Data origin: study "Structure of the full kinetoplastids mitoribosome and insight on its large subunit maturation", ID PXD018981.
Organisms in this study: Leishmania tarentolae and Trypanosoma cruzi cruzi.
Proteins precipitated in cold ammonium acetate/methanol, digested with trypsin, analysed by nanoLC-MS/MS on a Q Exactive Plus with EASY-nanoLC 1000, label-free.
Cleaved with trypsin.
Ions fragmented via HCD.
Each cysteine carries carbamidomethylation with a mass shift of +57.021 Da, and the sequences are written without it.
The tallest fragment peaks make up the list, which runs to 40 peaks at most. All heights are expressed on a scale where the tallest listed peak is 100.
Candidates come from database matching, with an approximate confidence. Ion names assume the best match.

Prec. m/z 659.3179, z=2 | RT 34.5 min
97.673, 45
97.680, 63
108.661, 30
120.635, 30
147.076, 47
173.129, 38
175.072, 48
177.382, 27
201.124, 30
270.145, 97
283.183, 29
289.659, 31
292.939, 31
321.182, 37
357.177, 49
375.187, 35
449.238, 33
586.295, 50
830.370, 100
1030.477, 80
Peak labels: 321.182: y(3); 449.238: y(4); 586.295: y(5); 830.370: y(7); 1030.477: y(9); 175.072: b(2); 375.187: b(4); 270.145: b(3)-18; 357.177: b(4)-18; 147.076: a(2); 173.129: internal SL-28; 201.124: internal SL
Peptide: SSLSLEDHQSSK, 0.99
Mods: none
Error: +0.3 ppm
Explained intensity: 69%
Bonds covered: 7 of 11
Protein: Uncharacterized protein (LtaPh_3431100, A0A640KRZ0)
Location: 976-987
Measured neutral mass: 1316.621 Da